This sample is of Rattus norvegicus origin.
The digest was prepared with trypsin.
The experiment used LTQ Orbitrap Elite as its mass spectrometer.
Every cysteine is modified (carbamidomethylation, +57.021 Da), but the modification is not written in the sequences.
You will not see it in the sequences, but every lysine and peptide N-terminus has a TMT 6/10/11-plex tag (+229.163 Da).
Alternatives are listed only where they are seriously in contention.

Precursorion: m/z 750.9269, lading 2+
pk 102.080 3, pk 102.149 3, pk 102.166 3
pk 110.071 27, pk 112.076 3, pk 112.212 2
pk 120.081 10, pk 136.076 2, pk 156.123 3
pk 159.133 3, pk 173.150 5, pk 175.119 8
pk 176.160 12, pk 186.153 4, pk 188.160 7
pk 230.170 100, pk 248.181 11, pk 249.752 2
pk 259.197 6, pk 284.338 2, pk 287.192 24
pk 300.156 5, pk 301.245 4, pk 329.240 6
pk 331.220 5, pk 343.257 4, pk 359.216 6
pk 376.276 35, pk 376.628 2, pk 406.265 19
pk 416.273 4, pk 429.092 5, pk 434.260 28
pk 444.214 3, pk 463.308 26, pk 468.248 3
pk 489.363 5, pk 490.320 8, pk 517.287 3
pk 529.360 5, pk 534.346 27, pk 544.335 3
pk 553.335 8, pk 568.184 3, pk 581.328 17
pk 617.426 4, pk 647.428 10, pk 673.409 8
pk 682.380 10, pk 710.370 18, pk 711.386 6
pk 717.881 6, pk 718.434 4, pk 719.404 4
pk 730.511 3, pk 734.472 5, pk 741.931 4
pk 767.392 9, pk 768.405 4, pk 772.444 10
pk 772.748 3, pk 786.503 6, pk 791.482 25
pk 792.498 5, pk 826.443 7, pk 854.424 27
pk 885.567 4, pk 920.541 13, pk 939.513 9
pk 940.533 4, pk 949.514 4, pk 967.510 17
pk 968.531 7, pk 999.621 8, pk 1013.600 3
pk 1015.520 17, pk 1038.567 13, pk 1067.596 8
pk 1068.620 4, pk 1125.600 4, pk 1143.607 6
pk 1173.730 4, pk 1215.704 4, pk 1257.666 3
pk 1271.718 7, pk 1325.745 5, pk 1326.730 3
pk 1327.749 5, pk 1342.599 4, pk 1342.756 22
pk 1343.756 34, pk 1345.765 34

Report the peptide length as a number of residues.
10 amino acid residues.

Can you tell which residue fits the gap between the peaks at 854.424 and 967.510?
With a residue mass of 113.084, leucine or isoleucine (L/I) matches the gap of 113.086.

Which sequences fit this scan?
GFFEGSIASK 0.99

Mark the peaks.
F immonium 120.081; cleaved tag 230.170; a1 259.197; b1 287.192; y1 376.276; a2 406.265; b2 434.260; y2 463.308; y3 534.346; a3 553.335; b3 581.328; y4 647.428; a4 682.380; b4 710.370; b5 767.392; y6 791.482; b6 854.424; a7 939.513; b7 967.510; y8 1067.596